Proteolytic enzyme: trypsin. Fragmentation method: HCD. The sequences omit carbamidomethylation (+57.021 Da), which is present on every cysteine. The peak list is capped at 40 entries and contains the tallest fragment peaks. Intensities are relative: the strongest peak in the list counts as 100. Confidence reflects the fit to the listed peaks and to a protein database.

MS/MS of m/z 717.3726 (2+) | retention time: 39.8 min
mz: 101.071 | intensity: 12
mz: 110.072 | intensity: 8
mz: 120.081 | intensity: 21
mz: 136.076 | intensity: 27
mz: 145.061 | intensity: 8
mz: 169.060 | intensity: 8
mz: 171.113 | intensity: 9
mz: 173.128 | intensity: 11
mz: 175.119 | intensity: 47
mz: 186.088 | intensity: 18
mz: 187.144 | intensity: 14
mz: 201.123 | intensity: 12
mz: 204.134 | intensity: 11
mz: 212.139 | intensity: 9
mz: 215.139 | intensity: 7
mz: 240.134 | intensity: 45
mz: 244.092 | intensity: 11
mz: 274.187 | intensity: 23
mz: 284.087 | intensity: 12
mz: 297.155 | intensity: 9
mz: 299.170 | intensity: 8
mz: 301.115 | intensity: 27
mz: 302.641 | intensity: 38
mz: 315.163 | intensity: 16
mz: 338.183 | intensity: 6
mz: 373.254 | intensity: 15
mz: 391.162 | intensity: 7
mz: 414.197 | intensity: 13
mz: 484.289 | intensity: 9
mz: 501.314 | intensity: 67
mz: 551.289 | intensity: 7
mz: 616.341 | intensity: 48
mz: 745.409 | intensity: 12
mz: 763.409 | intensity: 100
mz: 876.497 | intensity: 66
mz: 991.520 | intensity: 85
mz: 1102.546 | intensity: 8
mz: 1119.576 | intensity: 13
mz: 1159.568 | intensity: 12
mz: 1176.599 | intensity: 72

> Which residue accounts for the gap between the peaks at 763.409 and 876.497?
Difference 113.088, in line with leucine or isoleucine (L/I) (residue mass 113.084).

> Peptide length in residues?
A total of 13 residues.

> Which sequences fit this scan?
GSLGQDLFDQVVR
Confidence: 0.99

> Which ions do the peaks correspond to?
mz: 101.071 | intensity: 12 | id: imm Q
mz: 110.072 | intensity: 8 | id: unknown
mz: 120.081 | intensity: 21 | id: imm F
mz: 136.076 | intensity: 27 | id: unknown
mz: 145.061 | intensity: 8 | id: b2
mz: 169.060 | intensity: 8 | id: unknown
mz: 171.113 | intensity: 9 | id: internal LG
mz: 173.128 | intensity: 11 | id: internal SL-28
mz: 175.119 | intensity: 47 | id: y1
mz: 186.088 | intensity: 18 | id: internal GQ
mz: 187.144 | intensity: 14 | id: unknown
mz: 201.123 | intensity: 12 | id: internal SL
mz: 204.134 | intensity: 11 | id: unknown
mz: 212.139 | intensity: 9 | id: unknown
mz: 215.139 | intensity: 7 | id: unknown
mz: 240.134 | intensity: 45 | id: b3-18
mz: 244.092 | intensity: 11 | id: internal QD
mz: 274.187 | intensity: 23 | id: y2
mz: 284.087 | intensity: 12 | id: unknown
mz: 297.155 | intensity: 9 | id: b4-18
mz: 299.170 | intensity: 8 | id: internal LGQ
mz: 301.115 | intensity: 27 | id: internal GQD
mz: 302.641 | intensity: 38 | id: unknown
mz: 315.163 | intensity: 16 | id: b4
mz: 338.183 | intensity: 6 | id: unknown
mz: 373.254 | intensity: 15 | id: y3
mz: 391.162 | intensity: 7 | id: internal FDQ
mz: 414.197 | intensity: 13 | id: internal LGQD
mz: 484.289 | intensity: 9 | id: y4-17
mz: 501.314 | intensity: 67 | id: y4
mz: 551.289 | intensity: 7 | id: y9-18(2+)
mz: 616.341 | intensity: 48 | id: y5
mz: 745.409 | intensity: 12 | id: unknown
mz: 763.409 | intensity: 100 | id: y6
mz: 876.497 | intensity: 66 | id: y7
mz: 991.520 | intensity: 85 | id: y8
mz: 1102.546 | intensity: 8 | id: y9-17
mz: 1119.576 | intensity: 13 | id: y9
mz: 1159.568 | intensity: 12 | id: y10-17
mz: 1176.599 | intensity: 72 | id: y10

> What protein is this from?
Antigen II/3 (elp, Q05768), residues 28 to 40.